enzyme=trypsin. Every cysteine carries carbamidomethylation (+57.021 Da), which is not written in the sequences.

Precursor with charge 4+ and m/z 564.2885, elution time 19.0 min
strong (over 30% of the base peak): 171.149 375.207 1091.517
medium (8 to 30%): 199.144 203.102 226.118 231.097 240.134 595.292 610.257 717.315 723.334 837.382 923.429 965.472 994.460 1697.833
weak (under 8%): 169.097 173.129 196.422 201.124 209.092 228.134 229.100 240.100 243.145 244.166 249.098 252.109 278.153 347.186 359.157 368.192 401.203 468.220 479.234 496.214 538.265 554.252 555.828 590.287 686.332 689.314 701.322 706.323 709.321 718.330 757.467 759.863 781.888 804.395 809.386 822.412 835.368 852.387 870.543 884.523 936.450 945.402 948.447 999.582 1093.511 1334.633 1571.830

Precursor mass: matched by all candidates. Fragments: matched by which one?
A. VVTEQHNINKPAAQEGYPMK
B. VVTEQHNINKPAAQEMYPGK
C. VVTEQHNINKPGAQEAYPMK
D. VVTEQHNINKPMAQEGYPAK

Answer: A
Number of matched b and y ions: 10 for A, 7 for B, 7 for C and 4 for D.

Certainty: very strong, 99%
Fragment matches:
ion	m/z
a(2)	171.149
y(10)	1091.517
y(3)	375.207
y(8)	923.429
b(2)	199.144
y(9)	994.460
y(5)	595.292
y(15)	1697.833
int. TE-28	203.102
int. TE	231.097
int. PAA	240.134
y(2)	278.153
int. PA	169.097
int. NK	243.145
y(7)-17	835.368
int. PM	229.100
int. TEQH	496.214
y(7)	852.387
int. PAAQ	368.192
int. HN	252.109
int. NI	228.134
int. HNIN	479.234
y(4)	538.265
int. VT	201.124
int. VT-28	173.129
int. TEQ	359.157
y(6)-18	706.323